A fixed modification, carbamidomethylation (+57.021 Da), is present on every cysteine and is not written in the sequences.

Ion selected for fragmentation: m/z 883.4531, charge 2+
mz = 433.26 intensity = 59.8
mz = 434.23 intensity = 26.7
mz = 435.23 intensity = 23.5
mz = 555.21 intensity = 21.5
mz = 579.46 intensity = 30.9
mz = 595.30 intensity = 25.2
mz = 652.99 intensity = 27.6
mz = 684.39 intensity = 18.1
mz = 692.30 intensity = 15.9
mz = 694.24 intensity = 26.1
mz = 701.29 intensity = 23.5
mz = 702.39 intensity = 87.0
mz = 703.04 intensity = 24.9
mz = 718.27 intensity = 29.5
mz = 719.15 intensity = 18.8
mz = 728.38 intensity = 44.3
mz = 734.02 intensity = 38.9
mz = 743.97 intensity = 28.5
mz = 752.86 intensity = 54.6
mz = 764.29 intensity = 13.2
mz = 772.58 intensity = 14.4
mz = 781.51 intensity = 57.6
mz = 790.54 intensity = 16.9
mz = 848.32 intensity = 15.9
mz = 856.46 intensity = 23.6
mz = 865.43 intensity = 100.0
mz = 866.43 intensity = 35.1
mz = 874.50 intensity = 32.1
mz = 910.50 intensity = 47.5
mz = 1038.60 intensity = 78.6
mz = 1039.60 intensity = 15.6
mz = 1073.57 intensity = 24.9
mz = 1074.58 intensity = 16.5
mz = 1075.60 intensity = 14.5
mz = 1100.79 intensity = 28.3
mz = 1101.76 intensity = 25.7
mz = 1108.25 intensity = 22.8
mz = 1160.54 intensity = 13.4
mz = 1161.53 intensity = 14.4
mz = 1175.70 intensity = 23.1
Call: AIQTRGGPEKHEVTGW
Probability: 0.99
Modified residues: none
Cleavages seen: 8 of 15
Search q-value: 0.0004
Taxon: Homo sapiens
Order taken from the database: A1-G7, G15-W16
Interpreted peaks:
728.38,y6
856.46,y7
684.39,b7
781.51,b8
910.50,b9
1038.60,b10
1175.70,b11
652.99,b12(2+)
702.39,b13(2+)
752.86,b14(2+)
874.50,parent-18(2+)
1039.60,b10+i

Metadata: The sample originates from Homo sapiens. Recorded for this sample: method: Orbitrap Fusion Lumos, chymotrypsin digest, CID. Cleaved with chymotrypsin. Peptide fragmentation: CID. The fragment scans are low resolution (about ±0.5 m/z).